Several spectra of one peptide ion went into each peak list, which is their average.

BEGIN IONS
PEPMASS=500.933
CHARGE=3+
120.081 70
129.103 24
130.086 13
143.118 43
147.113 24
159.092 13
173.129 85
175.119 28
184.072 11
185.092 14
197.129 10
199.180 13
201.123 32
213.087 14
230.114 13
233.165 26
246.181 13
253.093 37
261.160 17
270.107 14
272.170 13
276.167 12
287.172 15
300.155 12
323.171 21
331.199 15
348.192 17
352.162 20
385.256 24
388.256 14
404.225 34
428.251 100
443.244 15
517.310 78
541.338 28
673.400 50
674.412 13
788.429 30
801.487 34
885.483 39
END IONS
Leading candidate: GSGLVAMPDGVLQTR
P(correct): 0.99
Alternatives: none in contention
Modifications: none
Formula: C63H109N19O21S
Matched intensity: 30%
Bonds covered: 7 of 14
Order not shown by the fragments: G1-M7, G10-V11
Interpreted peaks: y1 175.119, y2 276.167, y3 404.225, y4 517.310, y6 673.400, y7 788.429, y8 885.483, y8 2+ 443.244, b3-H2O 184.072, PDG internal 270.107, y6 isotope 674.412

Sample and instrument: The sample comes from Escherichia coli. Fragment ions were generated by HCD.